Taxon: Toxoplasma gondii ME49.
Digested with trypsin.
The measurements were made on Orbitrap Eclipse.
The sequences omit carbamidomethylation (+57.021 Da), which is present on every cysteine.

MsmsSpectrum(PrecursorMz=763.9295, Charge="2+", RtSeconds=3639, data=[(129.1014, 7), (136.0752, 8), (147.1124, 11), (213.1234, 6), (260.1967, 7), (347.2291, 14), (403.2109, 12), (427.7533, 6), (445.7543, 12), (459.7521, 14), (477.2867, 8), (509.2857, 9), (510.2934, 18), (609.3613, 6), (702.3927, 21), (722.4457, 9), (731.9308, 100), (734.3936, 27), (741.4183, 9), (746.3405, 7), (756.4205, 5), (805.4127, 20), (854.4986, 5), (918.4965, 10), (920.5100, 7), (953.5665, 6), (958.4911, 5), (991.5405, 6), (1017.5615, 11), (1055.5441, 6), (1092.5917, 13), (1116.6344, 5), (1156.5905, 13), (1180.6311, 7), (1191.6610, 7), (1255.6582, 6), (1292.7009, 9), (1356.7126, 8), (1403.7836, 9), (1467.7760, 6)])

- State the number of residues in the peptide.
  Residue count: 13.

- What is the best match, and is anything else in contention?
  K(me3)TVTAM(ox)DIVYSLK
How sure: strong, 90%

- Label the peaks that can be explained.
  y1-18 (129.1014) | immonium Y (136.0752) | y1 (147.1124) | y2 (260.1967) | y3 (347.2291) | b7^2+ (403.2109) | b8^2+ (459.7521) | b9^2+ (509.2857) | y4 (510.2934) | y5 (609.3613) | y6 (722.4457) | parent-64^2+ (731.9308) | b7-64 (741.4183) | b7 (805.4127) | b8-64 (854.4986) | b8 (918.4965) | y8-64 (920.5100) | b9-64 (953.5665) | y9-64 (991.5405) | b9 (1017.5615) | y9 (1055.5441) | y10-64 (1092.5917) | b10-64 (1116.6344) | y10 (1156.5905) | b10 (1180.6311) | y11-64 (1191.6610) | y11 (1255.6582) | y12 (1356.7126)

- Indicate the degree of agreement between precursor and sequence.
  Since the calculated m/z is 763.9286, the error works out to +1.2 ppm.

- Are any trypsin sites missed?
  No, none.